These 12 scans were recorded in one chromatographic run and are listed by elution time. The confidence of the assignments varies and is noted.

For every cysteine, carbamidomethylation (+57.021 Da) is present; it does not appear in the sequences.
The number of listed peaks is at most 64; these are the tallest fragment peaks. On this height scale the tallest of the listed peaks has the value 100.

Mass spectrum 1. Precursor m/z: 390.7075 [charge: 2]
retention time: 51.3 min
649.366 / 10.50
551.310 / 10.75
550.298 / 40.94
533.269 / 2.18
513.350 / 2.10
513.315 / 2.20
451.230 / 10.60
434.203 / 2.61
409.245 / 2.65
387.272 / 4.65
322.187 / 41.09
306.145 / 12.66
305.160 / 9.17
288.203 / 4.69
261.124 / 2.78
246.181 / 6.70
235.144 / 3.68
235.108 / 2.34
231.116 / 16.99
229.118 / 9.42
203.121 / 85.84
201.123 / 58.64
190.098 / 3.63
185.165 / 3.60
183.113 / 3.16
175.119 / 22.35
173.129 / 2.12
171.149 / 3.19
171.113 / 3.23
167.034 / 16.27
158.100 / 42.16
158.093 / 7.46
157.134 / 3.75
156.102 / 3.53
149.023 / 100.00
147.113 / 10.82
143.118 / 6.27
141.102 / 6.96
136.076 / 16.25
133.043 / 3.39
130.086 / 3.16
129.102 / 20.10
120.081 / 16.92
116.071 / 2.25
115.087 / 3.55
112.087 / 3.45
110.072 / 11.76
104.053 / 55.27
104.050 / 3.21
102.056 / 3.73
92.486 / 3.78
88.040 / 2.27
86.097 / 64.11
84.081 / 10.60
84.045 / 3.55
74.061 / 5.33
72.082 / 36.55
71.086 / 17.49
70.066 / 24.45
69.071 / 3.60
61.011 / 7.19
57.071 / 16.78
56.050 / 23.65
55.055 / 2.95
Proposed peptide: no confident match

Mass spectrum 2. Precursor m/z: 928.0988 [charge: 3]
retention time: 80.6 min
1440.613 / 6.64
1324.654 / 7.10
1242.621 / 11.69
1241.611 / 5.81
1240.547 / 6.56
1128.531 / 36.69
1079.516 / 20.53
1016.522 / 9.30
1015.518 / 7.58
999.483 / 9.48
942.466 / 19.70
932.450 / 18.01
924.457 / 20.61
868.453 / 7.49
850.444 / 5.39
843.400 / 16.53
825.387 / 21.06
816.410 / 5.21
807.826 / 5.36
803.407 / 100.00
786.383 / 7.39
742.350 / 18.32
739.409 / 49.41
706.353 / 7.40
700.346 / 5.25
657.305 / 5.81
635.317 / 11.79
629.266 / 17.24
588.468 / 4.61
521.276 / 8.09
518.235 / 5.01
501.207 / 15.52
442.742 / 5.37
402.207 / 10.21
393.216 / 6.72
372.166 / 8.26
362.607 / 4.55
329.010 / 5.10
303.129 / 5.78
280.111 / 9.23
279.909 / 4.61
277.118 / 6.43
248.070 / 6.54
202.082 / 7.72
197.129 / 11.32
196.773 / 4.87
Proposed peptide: AYHEQLTVGEITNSCFEPANQM[Oxidation]VK
ID confidence: firm, 99%
Runners-up: -
Peak labels:
393.216: y3
521.276: y4
635.317: y5
706.353: y6
803.407: y7
402.207: y7++
932.450: y8
1079.516: y9
1440.613: y12
372.166: b3
501.207: b4
629.266: b5
742.350: b6
843.400: b7
942.466: b8
999.483: b9
1128.531: b10
1241.611: b11
739.409: y7-CH4SO
786.383: y7-NH3
868.453: y8-CH4SO
1015.518: y9-CH4SO
825.387: b7-H2O
924.457: b8-H2O
1324.654: b12-H2O
202.082: internal-NS
248.070: internal-SC
277.118: internal-FE
303.129: internal-TNS
657.305: internal-PANQM[Oxidation]V
1016.522: y9-CH4SO iso1

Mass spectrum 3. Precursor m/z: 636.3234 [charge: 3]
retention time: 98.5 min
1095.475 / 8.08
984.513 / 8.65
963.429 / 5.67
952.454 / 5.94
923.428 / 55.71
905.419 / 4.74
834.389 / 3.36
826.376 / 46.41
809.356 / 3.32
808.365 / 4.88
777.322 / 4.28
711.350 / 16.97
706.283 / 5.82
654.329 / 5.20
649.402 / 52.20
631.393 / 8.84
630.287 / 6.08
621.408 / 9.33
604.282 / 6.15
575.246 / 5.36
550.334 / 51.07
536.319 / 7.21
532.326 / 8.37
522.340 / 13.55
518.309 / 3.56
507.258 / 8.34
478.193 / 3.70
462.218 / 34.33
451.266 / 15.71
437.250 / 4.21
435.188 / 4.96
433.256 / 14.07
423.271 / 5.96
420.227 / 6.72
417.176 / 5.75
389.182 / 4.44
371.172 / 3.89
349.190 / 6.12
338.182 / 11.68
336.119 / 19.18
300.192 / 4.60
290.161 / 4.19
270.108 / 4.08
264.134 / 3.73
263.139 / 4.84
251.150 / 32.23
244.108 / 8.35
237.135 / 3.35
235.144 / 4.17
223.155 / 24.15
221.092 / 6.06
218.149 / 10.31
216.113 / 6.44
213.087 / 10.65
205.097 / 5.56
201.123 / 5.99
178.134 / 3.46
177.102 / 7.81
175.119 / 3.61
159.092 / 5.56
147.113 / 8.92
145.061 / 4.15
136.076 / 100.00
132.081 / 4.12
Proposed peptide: no peptide assigned

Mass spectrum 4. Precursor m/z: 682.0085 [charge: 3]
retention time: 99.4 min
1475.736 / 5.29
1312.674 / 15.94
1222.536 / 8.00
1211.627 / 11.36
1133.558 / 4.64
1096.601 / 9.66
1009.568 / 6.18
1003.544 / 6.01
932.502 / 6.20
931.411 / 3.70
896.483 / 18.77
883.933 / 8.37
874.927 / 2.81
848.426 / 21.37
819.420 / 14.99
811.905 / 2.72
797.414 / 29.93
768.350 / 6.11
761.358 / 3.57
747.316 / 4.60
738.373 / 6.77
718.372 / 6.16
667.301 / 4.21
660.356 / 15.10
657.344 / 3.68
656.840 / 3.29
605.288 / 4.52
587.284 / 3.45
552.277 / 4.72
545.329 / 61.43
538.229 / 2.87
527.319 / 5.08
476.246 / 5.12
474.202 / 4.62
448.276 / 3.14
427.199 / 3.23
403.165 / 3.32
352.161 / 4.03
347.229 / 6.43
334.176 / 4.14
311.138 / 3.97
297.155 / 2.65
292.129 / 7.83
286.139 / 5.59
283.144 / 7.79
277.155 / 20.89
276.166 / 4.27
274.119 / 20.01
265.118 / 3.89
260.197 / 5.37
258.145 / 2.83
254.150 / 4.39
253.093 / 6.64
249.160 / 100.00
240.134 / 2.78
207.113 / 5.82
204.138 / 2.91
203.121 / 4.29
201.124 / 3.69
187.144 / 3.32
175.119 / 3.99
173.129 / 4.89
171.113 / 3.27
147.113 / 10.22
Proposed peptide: unknown

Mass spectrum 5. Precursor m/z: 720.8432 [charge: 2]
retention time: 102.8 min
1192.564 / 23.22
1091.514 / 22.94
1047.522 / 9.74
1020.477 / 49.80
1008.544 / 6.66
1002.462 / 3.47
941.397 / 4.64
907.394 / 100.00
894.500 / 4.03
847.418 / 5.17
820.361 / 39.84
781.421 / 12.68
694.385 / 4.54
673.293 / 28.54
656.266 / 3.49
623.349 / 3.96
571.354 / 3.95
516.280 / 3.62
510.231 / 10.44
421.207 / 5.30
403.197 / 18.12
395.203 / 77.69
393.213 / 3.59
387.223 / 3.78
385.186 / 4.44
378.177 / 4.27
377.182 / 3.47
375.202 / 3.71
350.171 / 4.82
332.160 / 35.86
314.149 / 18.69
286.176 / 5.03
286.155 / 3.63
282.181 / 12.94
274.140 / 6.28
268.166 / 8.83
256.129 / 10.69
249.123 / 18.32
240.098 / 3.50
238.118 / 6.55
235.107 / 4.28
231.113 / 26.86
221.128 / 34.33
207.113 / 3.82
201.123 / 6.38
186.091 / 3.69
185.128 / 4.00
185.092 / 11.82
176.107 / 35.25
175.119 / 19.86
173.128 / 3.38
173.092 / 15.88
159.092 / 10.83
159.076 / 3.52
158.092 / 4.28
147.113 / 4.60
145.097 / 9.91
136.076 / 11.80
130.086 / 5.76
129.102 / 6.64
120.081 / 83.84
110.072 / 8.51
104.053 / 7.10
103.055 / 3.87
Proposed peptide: none found

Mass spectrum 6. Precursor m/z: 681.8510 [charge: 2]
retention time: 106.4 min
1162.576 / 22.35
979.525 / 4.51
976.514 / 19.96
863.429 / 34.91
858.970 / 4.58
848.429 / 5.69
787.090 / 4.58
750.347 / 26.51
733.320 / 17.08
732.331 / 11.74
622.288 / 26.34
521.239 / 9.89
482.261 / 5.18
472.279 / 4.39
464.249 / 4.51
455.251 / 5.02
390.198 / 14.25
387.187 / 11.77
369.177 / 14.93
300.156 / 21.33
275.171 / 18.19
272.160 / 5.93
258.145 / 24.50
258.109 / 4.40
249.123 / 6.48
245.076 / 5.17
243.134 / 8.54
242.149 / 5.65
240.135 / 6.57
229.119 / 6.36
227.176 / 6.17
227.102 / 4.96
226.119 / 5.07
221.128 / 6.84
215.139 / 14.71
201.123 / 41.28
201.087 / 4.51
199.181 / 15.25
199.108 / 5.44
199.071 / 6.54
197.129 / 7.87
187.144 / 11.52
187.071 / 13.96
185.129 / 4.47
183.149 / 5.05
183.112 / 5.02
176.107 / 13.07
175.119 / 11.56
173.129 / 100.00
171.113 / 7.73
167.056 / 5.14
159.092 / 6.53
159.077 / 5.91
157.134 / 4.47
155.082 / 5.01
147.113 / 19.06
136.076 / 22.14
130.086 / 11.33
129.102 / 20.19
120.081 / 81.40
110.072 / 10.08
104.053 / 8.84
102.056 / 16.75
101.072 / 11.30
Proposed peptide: SLGEQKEALMEK
ID confidence: tentative, 55%
Runners-up: -
Peak labels:
147.113: y1
976.514: y8
1162.576: y10
201.123: b2
258.145: b3
387.187: b4
129.102: y1-H2O
130.086: y1-NH3
183.112: b2-H2O
240.135: b3-H2O
369.177: b4-H2O
173.129: a2
300.156: internal-LGE
101.072: imm(Q)
102.056: imm(E)
104.053: imm(M)

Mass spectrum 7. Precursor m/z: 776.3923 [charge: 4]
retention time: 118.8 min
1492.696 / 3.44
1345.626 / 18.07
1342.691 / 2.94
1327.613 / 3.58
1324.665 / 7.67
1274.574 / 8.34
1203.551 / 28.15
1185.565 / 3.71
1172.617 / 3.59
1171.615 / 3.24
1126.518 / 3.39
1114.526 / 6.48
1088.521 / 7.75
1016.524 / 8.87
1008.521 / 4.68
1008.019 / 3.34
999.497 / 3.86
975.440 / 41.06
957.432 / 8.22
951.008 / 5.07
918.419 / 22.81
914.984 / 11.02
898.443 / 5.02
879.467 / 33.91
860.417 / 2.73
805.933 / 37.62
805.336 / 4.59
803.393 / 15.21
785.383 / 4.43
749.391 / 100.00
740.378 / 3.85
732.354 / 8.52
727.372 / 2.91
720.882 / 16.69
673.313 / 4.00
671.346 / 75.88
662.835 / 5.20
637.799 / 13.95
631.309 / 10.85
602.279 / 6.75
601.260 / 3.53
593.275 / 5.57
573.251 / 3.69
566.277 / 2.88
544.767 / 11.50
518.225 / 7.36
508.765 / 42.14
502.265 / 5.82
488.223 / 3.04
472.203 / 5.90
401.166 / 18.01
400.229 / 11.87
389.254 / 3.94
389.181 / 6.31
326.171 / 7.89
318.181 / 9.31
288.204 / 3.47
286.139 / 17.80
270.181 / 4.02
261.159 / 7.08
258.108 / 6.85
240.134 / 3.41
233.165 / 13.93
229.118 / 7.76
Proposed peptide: IDPSLGMIDAIKENLPHSRDYM[Oxidation]SVQTR
ID confidence: speculative, 30%
Runners-up: -
Peak labels:
1492.696: y12
803.393: y13++
860.417: y14++
229.118: b2
326.171: b3
749.391: b14++
805.933: b15++
740.378: b14-H2O++
593.275: internal-PHSRD

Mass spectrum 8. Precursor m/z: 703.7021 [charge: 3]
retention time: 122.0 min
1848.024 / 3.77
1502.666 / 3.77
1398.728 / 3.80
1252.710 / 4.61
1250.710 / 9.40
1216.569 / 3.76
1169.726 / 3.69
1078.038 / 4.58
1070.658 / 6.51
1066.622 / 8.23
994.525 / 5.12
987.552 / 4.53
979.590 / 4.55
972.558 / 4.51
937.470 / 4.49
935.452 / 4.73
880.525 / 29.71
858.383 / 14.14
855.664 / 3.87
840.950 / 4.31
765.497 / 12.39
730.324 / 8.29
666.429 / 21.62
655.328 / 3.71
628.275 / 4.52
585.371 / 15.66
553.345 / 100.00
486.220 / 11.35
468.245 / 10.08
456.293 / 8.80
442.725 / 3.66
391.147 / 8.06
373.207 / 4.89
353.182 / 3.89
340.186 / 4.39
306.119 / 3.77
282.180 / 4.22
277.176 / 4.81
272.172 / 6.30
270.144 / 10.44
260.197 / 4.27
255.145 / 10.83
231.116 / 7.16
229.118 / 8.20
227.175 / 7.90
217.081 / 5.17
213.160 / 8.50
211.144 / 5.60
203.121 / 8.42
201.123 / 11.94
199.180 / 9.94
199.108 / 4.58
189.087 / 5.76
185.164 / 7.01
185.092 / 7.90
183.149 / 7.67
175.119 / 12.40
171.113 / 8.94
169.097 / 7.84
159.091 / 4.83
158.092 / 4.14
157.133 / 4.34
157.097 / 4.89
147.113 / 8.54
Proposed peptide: unknown

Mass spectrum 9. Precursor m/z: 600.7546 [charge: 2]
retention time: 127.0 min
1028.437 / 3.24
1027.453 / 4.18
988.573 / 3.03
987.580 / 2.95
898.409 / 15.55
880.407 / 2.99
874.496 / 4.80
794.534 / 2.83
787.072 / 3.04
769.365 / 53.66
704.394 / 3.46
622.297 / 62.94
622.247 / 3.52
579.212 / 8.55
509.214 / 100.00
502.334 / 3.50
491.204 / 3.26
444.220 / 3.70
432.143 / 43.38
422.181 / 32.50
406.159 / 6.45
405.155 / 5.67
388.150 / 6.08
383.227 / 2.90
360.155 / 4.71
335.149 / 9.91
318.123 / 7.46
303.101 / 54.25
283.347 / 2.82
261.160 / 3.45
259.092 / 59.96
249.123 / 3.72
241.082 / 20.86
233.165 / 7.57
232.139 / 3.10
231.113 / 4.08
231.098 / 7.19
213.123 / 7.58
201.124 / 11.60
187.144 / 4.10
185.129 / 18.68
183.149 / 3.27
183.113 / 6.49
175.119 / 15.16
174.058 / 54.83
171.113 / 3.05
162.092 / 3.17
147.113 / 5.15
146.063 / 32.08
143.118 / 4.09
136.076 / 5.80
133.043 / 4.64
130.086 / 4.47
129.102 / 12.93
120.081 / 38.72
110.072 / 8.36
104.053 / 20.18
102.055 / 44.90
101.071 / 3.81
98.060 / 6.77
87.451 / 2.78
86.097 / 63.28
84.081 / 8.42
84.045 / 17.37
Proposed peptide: unassigned

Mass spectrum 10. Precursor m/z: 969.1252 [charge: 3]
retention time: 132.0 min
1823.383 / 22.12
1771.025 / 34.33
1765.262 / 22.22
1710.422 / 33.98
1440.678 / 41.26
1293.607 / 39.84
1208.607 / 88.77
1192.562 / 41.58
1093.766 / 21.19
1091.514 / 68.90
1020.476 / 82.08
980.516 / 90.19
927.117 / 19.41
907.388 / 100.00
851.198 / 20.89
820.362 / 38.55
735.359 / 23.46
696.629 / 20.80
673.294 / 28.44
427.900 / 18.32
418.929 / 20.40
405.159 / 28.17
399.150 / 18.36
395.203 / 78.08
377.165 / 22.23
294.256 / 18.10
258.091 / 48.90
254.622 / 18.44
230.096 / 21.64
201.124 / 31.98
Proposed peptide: no peptide assigned

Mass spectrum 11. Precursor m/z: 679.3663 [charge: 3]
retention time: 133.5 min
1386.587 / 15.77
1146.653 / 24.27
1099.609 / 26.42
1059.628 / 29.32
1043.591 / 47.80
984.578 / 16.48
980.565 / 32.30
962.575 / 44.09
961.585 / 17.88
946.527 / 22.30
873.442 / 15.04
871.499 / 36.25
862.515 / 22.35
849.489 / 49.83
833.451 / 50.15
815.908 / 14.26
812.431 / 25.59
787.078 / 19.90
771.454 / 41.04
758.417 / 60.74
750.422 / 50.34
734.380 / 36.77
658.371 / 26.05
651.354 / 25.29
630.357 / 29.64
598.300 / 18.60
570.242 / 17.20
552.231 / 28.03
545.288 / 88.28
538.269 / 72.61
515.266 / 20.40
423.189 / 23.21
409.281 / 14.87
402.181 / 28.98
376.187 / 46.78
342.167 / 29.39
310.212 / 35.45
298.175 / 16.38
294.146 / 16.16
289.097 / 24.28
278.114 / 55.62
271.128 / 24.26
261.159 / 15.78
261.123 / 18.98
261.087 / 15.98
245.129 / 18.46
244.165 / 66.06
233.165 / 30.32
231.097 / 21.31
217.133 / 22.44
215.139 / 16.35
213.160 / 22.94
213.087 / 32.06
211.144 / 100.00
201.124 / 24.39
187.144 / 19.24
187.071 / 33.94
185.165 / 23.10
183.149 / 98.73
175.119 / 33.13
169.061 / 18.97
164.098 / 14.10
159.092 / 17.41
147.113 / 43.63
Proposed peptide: CQLLTLTYPLVGNYGVPK
ID confidence: firm, 99%
Runners-up: -
Peak labels:
147.113: y1
244.165: y2
734.380: y7
833.451: y8
946.527: y9
1043.591: y10
289.097: b2
402.181: b3
515.266: b4
598.300: b5-H2O
812.431: b7-H2O

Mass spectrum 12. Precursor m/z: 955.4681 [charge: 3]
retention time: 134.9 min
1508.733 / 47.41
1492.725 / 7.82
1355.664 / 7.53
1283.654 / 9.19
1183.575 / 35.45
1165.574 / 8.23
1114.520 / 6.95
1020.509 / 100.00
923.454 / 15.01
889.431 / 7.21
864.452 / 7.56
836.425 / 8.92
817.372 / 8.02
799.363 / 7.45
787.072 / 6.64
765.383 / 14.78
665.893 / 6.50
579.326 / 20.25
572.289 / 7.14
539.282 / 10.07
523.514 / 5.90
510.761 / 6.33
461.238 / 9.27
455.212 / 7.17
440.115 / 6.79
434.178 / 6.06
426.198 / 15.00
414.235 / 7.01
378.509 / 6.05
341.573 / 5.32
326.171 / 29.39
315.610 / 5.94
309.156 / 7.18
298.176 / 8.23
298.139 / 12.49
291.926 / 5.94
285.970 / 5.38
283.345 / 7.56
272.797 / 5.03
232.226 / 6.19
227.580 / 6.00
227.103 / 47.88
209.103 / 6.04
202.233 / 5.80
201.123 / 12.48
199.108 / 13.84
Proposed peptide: none found
Several fragments fit a peptide of similar m/z: TVEELMNPEAQLPEVYPSAADLYQR (3+), giving b2 201.123, b5 572.289, y4 579.326, y6 765.383, b7 817.372, y7 836.425, y8 923.454, y9 1020.509, y10 1183.575, y13 1508.733

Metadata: In terms of species, the sample is from Dicentrarchus labrax. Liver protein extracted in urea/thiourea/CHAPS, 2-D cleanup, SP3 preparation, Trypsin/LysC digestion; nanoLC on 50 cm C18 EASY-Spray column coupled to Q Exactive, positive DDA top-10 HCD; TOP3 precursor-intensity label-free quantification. Sample details: material: liver; time: 85 days of feeding. Cleavage enzyme: trypsin. Acquisition instrument: Q Exactive.